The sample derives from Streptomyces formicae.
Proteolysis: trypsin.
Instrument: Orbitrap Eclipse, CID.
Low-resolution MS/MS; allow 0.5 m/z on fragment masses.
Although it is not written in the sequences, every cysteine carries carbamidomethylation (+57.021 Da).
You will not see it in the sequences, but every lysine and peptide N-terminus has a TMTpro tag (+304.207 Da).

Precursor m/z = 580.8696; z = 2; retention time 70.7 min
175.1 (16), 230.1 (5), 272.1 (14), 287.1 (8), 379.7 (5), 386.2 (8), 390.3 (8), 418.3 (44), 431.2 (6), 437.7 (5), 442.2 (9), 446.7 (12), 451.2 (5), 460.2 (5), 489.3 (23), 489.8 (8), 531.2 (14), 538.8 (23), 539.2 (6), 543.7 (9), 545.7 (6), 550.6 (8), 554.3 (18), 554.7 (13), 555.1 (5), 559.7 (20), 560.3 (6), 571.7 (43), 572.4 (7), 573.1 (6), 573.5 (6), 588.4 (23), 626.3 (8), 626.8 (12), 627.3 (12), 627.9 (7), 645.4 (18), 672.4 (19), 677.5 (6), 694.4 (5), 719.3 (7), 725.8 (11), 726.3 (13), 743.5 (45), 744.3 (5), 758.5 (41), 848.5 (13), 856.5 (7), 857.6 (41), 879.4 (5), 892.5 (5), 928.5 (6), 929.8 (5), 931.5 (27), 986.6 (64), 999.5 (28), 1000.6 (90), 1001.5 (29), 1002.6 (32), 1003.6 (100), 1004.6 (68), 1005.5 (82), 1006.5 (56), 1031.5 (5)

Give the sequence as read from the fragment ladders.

The precursor has m/z 580.8696 and charge 2+, which gives a neutral mass of 1159.725 Da.

y series | from C-terminus | start H2O + H+ (19.018):
y1 175.1: +156.1 = R
y? 672.4: +497.3 = residues left unassigned
y? 743.5: +71.1 = A
The gap from the last y ion to the whole peptide (MH+) is 417.2, which corresponds to L/I with the terminal +304.21

b ions read from the N-terminal end; the starting point is a proton (1.007):
b1 418.3: +417.3 = L/I with the terminal +304.21
b2 489.3: +71.0 = A
b3 588.4: +99.1 = V
b4 645.4: +57.0 = G
b5 758.5: +113.1 = L/I
b6 857.6: +99.1 = V
b7 986.6: +129.0 = E
The last b ion falls 156.1 short of MH+ minus water, which corresponds to R

Spectrum assigned to LAVGLVER (calc. 1159.725 Da). Caveat: nothing in these steps tells L from I.

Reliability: confident, 99%
Identified fragments: 986.6 b7 | 743.5 y7 | 418.3 b1 | 571.7 precursor-H2O++ | 758.5 b5 | 857.6 b6 | 588.4 b3 | 489.3 b2 | 672.4 y6 | 645.4 b4 | 175.1 y1 | 287.1 y2-NH3 or y5++ | 390.3 a1 | 386.2 y3-NH3 | 560.3 a3 | 744.3 y7 M+1